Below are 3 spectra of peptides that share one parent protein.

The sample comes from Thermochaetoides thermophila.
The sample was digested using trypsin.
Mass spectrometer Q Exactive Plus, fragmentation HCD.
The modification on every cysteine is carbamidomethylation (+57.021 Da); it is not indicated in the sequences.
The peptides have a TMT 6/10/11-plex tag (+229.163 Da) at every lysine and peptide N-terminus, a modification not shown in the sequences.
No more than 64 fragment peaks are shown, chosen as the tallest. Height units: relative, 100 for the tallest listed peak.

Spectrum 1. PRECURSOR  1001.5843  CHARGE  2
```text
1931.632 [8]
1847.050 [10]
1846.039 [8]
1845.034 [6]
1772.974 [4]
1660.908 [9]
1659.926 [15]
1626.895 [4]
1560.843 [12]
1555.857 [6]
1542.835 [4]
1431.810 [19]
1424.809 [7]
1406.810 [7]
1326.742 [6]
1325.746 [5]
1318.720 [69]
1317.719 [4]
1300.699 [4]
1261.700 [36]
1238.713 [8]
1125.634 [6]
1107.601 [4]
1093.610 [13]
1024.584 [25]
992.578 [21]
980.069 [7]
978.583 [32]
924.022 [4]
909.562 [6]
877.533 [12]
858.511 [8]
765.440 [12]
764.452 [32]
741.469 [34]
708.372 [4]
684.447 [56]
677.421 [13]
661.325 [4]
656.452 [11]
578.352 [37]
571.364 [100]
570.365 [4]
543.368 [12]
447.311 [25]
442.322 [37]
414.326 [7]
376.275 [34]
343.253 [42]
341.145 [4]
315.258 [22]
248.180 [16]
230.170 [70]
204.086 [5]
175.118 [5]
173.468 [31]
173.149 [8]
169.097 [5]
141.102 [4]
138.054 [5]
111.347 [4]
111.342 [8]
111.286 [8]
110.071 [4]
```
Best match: IVEIGPADTLSVMAK
Reliability: 99%
Peaks accounted for: 376.28 (y1); 447.31 (y2); 578.35 (y3); 677.42 (y4); 764.45 (y5); 877.53 (y6); 978.58 (y7); 1093.61 (y8); 1261.70 (y10); 1318.72 (y11); 1431.81 (y12); 1560.84 (y13); 1659.93 (y14); 343.25 (b1); 442.32 (b2); 571.36 (b3); 684.45 (b4); 741.47 (b5); 909.56 (b7); 1024.58 (b8); 1125.63 (b9); 1238.71 (b10); 1325.75 (b11); 1424.81 (b12); 1555.86 (b13); 1626.90 (b14); 1300.70 (y11-H2O); 1542.84 (y13-H2O); 1406.81 (b12-H2O); 315.26 (a1); 414.33 (a2); 543.37 (a3); 656.45 (a4); 992.58 (parent-H2O++); 141.10 (internal PA-CO); 169.10 (internal PA); 341.15 (internal GPAD); 230.17 (intact tag); 1326.74 (b11 isotope)

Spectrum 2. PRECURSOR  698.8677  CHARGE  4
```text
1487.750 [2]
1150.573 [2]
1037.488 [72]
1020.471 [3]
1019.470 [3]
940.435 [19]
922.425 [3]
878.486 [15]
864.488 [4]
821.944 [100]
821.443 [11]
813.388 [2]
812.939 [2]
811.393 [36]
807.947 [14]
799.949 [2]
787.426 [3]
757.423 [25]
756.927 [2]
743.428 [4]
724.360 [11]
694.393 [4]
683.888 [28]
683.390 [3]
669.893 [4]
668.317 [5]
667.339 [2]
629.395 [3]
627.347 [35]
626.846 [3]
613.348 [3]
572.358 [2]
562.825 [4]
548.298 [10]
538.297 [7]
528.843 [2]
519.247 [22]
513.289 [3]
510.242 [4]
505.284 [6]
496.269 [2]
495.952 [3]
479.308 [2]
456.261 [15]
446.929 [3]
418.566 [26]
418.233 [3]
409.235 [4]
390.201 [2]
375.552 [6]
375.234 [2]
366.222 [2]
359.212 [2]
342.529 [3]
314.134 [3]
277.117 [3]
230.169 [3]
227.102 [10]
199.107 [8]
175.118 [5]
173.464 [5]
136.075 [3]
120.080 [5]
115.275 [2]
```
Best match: EHGDKVEIFEIPESGEYTVR
Reliability: 99%
Peaks accounted for: 175.12 (y1); 375.23 (y3); 538.30 (y4); 667.34 (y5); 724.36 (y6); 811.39 (y7); 940.44 (y8); 1037.49 (y9); 519.25 (y9++); 1150.57 (y10); 359.21 (b1); 496.27 (b2); 668.32 (b4); 513.29 (b5++); 342.53 (b5+++); 562.83 (b6++); 375.55 (b6+++); 627.35 (b7++); 418.57 (b7+++); 683.89 (b8++); 456.26 (b8+++); 757.42 (b9++); 505.28 (b9+++); 821.94 (b10++); 548.30 (b10+++); 878.49 (b11++); 922.43 (y8-H2O); 1019.47 (y9-H2O); 510.24 (y9-H2O++); 812.94 (b10-H2O++); 199.11 (internal PE-CO); 227.10 (internal PE); 277.12 (internal FE); 314.13 (internal PES); 390.20 (internal EIF); 572.36 (internal DKV); 120.08 (imm F); 136.08 (imm Y); 230.17 (intact tag); 1020.47 (y9-H2O isotope)

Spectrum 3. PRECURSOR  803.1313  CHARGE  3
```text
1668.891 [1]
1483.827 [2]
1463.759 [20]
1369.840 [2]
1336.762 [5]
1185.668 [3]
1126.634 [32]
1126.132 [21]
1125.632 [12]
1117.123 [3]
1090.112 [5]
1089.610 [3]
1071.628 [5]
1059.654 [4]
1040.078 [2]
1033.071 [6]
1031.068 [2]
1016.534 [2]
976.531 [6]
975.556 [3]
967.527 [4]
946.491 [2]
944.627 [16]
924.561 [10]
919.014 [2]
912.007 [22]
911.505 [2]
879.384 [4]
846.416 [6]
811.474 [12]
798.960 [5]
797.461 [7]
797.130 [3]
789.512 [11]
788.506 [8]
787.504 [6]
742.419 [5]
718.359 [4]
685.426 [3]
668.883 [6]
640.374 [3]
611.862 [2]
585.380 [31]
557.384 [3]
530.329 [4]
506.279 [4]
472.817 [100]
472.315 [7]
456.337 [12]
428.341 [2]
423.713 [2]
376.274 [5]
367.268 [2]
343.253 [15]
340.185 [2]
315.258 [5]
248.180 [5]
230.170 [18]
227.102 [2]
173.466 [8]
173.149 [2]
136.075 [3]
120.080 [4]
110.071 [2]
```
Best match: LIEPELFGGYDPNKK
Reliability: 99%
Peaks accounted for: 376.27 (y1); 367.27 (y2++); 944.63 (y4); 472.82 (y4++); 1059.65 (y5); 530.33 (y5++); 611.86 (y6++); 640.37 (y7++); 1336.76 (y8); 668.88 (y8++); 1483.83 (y9); 742.42 (y9++); 798.96 (y10++); 912.01 (y12++); 976.53 (y13++); 1033.07 (y14++); 343.25 (b1); 456.34 (b2); 585.38 (b3); 811.47 (b5); 924.56 (b6); 1071.63 (b7); 1185.67 (b9); 1463.76 (b11); 967.53 (y13-H2O++); 315.26 (a1); 428.34 (a2); 557.38 (a3); 797.13 (parent-H2O+++); 797.46 (parent-NH3+++); 227.10 (internal EP); 340.19 (internal IEP); 120.08 (imm F); 136.08 (imm Y); 230.17 (intact tag)

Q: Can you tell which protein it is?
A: Fatty acid synthase subunit alpha (CTHT_0037740, G0S866, Chaetomium thermophilum).